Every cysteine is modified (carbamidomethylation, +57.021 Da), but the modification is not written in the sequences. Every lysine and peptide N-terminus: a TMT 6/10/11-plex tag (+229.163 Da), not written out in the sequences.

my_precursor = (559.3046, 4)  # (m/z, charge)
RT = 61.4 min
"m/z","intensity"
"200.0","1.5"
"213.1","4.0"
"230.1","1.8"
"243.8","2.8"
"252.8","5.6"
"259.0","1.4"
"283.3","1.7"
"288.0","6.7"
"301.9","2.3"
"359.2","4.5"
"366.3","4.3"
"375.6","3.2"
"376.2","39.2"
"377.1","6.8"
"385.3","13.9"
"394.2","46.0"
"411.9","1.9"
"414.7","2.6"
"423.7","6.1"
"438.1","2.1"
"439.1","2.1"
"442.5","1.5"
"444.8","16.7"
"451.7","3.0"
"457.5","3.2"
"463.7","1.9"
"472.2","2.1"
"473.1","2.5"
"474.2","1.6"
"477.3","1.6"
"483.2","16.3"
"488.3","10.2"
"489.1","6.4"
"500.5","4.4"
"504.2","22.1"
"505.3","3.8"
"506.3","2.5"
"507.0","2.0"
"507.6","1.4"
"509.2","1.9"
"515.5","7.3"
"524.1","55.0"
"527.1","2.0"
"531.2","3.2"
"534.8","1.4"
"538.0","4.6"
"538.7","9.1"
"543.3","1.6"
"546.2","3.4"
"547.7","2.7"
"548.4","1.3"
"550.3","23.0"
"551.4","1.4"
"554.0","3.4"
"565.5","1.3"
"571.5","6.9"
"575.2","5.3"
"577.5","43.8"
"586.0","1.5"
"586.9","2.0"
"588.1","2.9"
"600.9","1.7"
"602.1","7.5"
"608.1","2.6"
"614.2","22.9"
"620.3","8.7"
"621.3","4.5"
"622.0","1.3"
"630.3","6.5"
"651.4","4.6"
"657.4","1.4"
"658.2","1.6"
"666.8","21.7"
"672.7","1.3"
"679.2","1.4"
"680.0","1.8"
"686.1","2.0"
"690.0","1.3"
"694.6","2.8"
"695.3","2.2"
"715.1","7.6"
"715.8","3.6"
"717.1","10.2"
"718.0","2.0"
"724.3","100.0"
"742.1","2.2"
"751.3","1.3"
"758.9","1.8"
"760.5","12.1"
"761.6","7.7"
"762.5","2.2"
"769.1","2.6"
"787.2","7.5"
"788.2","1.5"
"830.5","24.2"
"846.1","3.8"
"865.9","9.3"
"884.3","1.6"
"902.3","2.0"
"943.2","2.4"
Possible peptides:
1. MLGGEEEKDPDAQK (very strong, 99%)
Modifications: only the fixed ones | Molecular formula: C87[13C]12H163N20[15N]3O32S | Protein's organism: Mus musculus | Order not fixed by the main ion series: M1-G3, P10-D11
Marked peaks:
376.2,y_1
377.1,y_1 13C
394.2,y_5²⁺
488.3,b_7²⁺
504.2,y_2
505.3,y_2 13C
531.2,b_3
575.2,y_3
588.1,b_4
630.3,y_7²⁺
666.8,b_8²⁺
717.1,b_5
718.0,b_5 13C
724.3,b_9²⁺
787.2,y_5
788.2,y_5 13C
830.5,b_11²⁺
865.9,b_12²⁺

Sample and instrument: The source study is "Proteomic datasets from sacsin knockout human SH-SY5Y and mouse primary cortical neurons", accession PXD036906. Sample: Mus musculus. Proteins were cut into peptides with trypsin. Fragmentation method: CID. Expect fragment mass errors of up to 0.5 m/z.